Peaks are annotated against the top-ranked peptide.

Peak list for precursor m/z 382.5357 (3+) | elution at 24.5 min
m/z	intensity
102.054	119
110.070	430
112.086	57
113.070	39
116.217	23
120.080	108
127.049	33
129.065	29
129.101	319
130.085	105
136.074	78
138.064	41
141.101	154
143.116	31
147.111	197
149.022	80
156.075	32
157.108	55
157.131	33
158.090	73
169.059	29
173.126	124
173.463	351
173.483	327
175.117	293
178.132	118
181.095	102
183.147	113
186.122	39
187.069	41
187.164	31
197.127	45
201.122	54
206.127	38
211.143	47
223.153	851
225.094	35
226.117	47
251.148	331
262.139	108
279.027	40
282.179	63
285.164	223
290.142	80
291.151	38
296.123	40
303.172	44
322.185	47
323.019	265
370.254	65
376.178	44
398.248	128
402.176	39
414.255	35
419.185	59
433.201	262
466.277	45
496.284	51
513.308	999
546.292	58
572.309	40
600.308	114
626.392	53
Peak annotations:
* 147.111 = y1
* 262.139 = y2
* 376.178 = y3
* 433.201 = y4
* 546.292 = y5
* 285.164 = b2
* 398.248 = b3
* 600.308 = b5
* 129.101 = y1-H2O
* 130.085 = y1-NH3
* 370.254 = a3
* 572.309 = a5
* 112.086 = R-NH3 immonium
Leading candidate: RQLDSLGNDK [99%]
Theoretical neutral mass: 1144.5836 Da
Cleavages seen: 7 of 9

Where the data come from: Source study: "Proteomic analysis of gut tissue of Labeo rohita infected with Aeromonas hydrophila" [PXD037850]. This one is from Labeo rohita. Experimental condition: material: intestine tissue; treatment: vehicle (PBS injection); time: 48 hours post infection. The peptides result from digestion with trypsin. Which instrument and fragmentation? Orbitrap Fusion and HCD.